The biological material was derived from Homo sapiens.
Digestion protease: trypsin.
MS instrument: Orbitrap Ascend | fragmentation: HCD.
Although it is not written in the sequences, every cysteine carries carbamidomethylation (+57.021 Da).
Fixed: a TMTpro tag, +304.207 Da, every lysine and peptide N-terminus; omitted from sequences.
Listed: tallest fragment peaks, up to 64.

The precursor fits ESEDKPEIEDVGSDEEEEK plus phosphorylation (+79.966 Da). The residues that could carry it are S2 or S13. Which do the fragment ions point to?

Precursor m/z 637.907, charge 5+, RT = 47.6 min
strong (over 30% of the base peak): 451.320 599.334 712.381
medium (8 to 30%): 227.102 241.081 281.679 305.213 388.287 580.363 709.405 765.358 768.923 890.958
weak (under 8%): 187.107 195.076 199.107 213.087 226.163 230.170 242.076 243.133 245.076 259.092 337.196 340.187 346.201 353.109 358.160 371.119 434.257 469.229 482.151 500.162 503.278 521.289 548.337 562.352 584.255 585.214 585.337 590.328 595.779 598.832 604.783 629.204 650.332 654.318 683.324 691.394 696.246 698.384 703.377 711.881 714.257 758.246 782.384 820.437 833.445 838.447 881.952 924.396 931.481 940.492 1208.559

For b5^2 at 599.334, b7^2 at 712.381 and b10^2 at 890.958, S13 gives a match and placement on S2 gives none. The site of modification is S13; the peptide is ESEDKPEIEDVGS[Phospho]DEEEEK.

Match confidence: secure, 99%
Fragment matches:
mz,ion
599.334,b5^2
451.320,y1
712.381,b7^2
580.363,y2
890.958,b10^2
227.102,int(PE)
709.405,y3
765.358,b4
305.213,cleaved tag
768.923,b8^2
241.081,int(EE-18)
281.679,y2-18^2
584.255,int(PEIED)
940.492,b11^2
833.445,b9^2
562.352,y2-18
199.107,int(PE-28)
434.257,b1
838.447,y4
650.332,b3
590.328,b5-18^2
691.394,y3-18
259.092,int(EE)
604.783,y8-98^2
521.289,b2
226.163,y1^2
340.187,int(PEI)
245.076,int(ED)
469.229,int(PEIE)
820.437,y4-18
1208.559,y8-98
548.337,int(DK)
683.324,int(PEIEDV)
358.160,int(IED)
703.377,b7-18^2
346.201,y3-18^2
881.952,b10-18^2
243.133,int(EI)
931.481,b11-18^2
654.318,y9-98^2
503.278,b2-18